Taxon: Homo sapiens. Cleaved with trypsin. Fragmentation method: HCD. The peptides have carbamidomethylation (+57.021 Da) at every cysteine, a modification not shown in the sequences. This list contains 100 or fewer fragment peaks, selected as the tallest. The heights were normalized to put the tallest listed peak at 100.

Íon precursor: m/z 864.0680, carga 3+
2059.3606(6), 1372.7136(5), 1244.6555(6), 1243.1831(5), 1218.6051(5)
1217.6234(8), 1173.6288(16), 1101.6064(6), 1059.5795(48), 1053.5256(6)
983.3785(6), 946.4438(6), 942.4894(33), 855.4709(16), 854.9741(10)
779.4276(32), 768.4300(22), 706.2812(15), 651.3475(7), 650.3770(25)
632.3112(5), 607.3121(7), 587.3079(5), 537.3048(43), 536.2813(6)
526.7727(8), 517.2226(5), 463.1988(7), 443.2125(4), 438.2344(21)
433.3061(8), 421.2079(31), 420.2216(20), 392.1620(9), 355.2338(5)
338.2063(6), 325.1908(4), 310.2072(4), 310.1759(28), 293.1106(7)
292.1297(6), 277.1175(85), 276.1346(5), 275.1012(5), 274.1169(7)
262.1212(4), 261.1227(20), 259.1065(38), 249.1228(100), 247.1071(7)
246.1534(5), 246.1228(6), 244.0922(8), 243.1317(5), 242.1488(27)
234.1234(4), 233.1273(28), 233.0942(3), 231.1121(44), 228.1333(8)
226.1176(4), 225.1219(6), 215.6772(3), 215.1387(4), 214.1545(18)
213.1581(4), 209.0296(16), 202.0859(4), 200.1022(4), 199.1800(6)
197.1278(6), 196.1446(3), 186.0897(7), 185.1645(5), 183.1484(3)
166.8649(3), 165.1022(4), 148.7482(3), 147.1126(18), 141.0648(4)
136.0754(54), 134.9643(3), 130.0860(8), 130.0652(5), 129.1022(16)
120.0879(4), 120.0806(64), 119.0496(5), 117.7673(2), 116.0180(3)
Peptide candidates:
#1 EFIPYMANEYNFQYELVQYK via the M+1 peak (0.65)
#2 EFIPYMAN(+0.98)EYNFQYELVQYK (0.10)
#3 EFIPYMANEYN(+0.98)FQYELVQYK (0.05)
#4 EFIPYMANEYNFQ(+0.98)YELVQYK (0.05)
Protein's organism: Homo sapiens | Observed mass: 2589.182 Da (M+1 peak)
Annotation for the first candidate:
- 120.0806: immonium F
- 129.1022: y1-H2O+
- 130.0860: y1-NH3+
- 136.0754: immonium Y
- 147.1126: y1+
- 185.1645: internal LV-CO
- 213.1581: internal LV
- 215.1387: internal EL-CO
- 225.1219: internal EL-H2O
- 228.1333: internal VQ
- 233.1273: internal PY-CO
- 243.1317: internal EL
- 244.0922: internal NE
- 249.1228: a2+
- 259.1065: b2-H2O+
- 261.1227: internal PY
- 275.1012: internal EY-H2O
- 276.1346: internal FQ
- 277.1175: b2+
- 292.1297: internal QY
- 293.1106: internal EY
- 310.1759: y2+
- 392.1620: internal PYM
- 420.2216: y3-H2O+
- 421.2079: y3-NH3+
- 438.2344: y3+
- 463.1988: internal PYMA
- 526.7727: y8-H2O++
- 537.3048: y4+
- 632.3112: b5-H2O+
- 706.2812: internal PYMANE
- 779.4276: y6+
- 942.4894: y7+
- 1053.5256: y8-NH3+
- 1217.6234: y9+